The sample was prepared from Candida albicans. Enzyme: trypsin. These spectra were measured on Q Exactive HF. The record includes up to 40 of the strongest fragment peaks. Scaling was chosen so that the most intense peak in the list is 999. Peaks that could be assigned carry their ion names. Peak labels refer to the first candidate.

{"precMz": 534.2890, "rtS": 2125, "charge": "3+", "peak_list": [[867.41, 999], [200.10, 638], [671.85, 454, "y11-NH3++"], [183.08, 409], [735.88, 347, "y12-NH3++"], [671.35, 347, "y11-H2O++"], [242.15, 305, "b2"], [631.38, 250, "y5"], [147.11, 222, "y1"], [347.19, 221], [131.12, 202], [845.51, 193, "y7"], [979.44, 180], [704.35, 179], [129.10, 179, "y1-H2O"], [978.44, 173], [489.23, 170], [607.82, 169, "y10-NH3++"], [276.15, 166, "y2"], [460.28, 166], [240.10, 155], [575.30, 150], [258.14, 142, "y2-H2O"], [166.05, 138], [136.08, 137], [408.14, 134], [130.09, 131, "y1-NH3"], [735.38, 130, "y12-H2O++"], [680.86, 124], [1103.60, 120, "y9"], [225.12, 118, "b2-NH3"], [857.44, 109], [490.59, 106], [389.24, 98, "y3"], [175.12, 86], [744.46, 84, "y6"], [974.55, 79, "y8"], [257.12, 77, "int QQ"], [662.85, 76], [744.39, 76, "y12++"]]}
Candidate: LQQQEETINKLEK
Confidence: 0.99
Chemical formula: C68H117N19O25 | Error: -1.0 ppm | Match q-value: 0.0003 | Protein match: ATPase inhibitor, mitochondrial (CAALFM_C104360CA, A0A1D8PD97) | Residues: 62-74 | Species: Candida albicans | Observed mass: 1599.845 Da